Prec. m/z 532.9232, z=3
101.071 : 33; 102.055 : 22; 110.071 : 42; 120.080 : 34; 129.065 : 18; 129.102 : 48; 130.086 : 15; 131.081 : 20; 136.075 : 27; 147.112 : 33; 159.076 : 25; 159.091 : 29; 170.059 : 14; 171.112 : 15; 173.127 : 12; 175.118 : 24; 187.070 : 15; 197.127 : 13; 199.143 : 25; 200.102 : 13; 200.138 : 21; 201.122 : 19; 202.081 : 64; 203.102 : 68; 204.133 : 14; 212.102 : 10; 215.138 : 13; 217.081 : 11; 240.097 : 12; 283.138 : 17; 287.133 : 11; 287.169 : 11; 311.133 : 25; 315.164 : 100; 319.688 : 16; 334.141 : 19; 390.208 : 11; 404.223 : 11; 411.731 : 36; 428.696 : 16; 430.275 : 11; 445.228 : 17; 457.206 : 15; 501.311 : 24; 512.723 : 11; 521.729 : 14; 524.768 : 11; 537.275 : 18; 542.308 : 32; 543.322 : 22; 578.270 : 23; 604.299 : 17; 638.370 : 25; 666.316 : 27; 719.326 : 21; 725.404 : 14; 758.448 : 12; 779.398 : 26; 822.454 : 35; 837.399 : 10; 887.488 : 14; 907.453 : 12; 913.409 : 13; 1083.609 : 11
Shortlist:
#1 EGAALLEGHDAEAGTR (confident)
Molecular formula: C65H105N21O26; Error: -3.9 ppm; Backbone bonds with an ion: 9 of 15; Protein match: HIV Tat-specific factor 1-like (LOC116301984, A0A6P8IJX9); Observed mass: 1595.748 Da; Cleavage: one end was not made by the enzyme
Assignments:
  102.055 a_1
  110.071 immonium H
  159.076 a_2
  175.118 y_1
  187.070 b_2
  200.102 int GAA
  240.097 b_3-H2O
  311.133 b_4-H2O
  404.223 y_4
  428.696 y_8++
  457.206 y_9++
  512.723 y_10-H2O++
  521.729 y_10++
  578.270 y_11++
  604.299 y_6
  719.326 y_7
  913.409 y_9

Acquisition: The specimen is from Actinia fragacea. Peptides were produced with trypsin as the protease. Peptides were fragmented with HCD and the spectra were recorded on Q Exactive HF.